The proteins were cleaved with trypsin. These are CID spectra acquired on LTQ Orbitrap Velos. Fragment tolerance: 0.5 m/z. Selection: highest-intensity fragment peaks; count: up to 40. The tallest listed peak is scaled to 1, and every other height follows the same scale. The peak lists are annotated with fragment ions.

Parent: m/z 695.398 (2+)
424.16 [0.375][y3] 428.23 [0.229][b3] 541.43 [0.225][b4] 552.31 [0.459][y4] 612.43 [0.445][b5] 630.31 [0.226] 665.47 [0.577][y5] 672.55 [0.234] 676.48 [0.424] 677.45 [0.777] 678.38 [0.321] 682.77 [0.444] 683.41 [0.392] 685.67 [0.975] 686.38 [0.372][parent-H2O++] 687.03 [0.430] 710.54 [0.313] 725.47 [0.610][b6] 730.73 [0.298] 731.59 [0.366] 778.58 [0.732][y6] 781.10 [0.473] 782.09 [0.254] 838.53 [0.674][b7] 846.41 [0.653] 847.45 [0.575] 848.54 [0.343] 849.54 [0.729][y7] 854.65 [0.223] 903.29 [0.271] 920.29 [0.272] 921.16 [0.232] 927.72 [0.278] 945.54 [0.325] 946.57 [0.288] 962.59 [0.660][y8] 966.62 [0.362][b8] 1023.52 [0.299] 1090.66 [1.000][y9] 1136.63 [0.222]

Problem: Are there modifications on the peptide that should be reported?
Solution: No, none to report.

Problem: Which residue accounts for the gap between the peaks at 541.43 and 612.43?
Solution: The match is alanine (A): gap 71.00, residue mass 71.04.

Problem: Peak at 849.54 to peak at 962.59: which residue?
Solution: A gap of 113.05 fits leucine or isoleucine (L/I), residue mass 113.08.

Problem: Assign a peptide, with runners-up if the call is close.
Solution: WIQLALIQYNK (firm, 99%)

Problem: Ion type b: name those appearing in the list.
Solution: b3, b4, b5, b6, b7 and b8.

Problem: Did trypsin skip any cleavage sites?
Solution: The peptide contains none.

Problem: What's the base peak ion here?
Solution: m/z 1090.66 is identified as y9, representing the last 9 residues (QLALIQYNK), charge 1+.

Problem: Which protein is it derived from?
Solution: (R)-2-hydroxy-4-methylpentanoate CoA-transferase (hadA, Q5U921), residues 245 to 255.